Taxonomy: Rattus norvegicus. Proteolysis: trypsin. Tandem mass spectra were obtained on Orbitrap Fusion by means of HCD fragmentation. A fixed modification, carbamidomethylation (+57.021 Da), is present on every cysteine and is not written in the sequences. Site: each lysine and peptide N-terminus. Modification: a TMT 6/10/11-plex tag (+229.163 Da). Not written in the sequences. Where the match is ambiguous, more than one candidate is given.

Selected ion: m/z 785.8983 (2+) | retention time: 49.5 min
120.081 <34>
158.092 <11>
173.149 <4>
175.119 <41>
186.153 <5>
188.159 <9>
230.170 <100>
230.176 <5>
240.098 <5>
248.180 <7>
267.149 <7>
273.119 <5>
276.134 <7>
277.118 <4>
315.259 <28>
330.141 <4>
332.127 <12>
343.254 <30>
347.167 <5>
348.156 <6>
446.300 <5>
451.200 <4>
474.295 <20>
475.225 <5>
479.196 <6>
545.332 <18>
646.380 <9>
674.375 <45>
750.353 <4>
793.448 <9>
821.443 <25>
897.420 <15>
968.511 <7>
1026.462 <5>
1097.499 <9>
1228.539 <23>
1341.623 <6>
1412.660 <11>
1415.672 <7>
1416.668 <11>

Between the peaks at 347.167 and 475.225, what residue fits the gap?
For a gap of 128.058, the match is glutamine (Q), with residue mass 128.059.

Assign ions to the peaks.
whole tag 230.170, b4 674.375, y1 175.119, imm. F 120.081, b1 343.254, a1 315.259, b5 821.443, y10 1228.539, b2 474.295, b3 545.332, y7 897.420, internal-MAE 332.127, y1-NH3 158.092, a5 793.448, y9 1097.499, a4 646.380, internal-FQ 276.134, b6 968.511, internal-AEF 348.156, internal-MAEF 479.196, y3 347.167, y4 475.225, y8 1026.462, a2 446.300, y2-NH3 273.119, internal-EF 277.118, y6 750.353, y3-NH3 330.141

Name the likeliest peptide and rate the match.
{"IMAEFFQQGDR": "99%"}

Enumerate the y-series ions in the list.
y1, y3, y4, y6, y7, y8, y9 and y10.

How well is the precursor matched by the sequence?
The calculated m/z comes out at 785.8979, for an error of +0.5 ppm.